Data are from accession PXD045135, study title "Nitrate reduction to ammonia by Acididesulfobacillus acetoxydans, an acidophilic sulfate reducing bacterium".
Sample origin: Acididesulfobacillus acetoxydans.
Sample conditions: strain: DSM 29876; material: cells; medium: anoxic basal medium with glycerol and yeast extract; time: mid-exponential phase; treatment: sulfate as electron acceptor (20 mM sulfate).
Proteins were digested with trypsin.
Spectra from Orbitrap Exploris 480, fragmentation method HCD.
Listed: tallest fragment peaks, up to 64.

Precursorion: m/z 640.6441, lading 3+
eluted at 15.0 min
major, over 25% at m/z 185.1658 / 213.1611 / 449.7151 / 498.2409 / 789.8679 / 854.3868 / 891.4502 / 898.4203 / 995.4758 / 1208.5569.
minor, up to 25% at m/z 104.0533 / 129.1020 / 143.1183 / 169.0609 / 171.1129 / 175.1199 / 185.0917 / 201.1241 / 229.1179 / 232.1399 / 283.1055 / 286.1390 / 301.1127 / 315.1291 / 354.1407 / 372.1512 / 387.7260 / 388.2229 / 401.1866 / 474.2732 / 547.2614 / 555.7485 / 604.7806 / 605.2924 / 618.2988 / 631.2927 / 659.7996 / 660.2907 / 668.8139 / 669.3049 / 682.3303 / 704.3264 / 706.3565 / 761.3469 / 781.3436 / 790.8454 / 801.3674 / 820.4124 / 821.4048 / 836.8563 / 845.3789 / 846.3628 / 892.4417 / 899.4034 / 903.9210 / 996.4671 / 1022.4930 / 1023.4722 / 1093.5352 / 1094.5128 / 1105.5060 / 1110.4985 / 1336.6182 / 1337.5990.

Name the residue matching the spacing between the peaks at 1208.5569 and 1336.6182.
The gap is 128.0613, which matches glutamine (Q), residue mass 128.0586.

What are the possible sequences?
#1 IVEGNAQDAMANTMNKGR, 99%

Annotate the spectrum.
175.12 = y1+ | 232.14 = y2+ | 474.27 = y4+ | 706.36 = y6+ | 820.41 = y7+ | 891.45 = y8+ | 1022.49 = y9+ | 1093.54 = y10+ | 547.26 = y10++ | 1208.56 = y11+ | 604.78 = y11++ | 1336.62 = y12+ | 668.81 = y12++ | 704.33 = y13++ | 761.35 = y14++ | 789.87 = y15++ | 854.39 = y16++ | 903.92 = y17++ | 213.16 = b2+ | 898.42 = b9+ | 659.80 = y12-H2O++ | 660.29 = y12-NH3++ | 781.34 = y15-NH3++ | 845.38 = y16-H2O++ | 185.17 = a2+ | 201.12 = internal VE-CO | 229.12 = internal VE | 286.14 = internal VEG | 315.13 = internal AQD | 372.15 = internal EGNA | 104.05 = imm. M

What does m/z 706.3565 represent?
That's y6+ at m/z 706.3565, in other words the last 6 residues (TMNKGR), charge 1+.

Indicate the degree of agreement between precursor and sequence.
Error +6.0 ppm vs. calculated m/z 640.6403.

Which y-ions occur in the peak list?
y1, y2, y4, y6, y7, y8, y9, y10, y11, y12, y13, y14, y15, y16 and y17.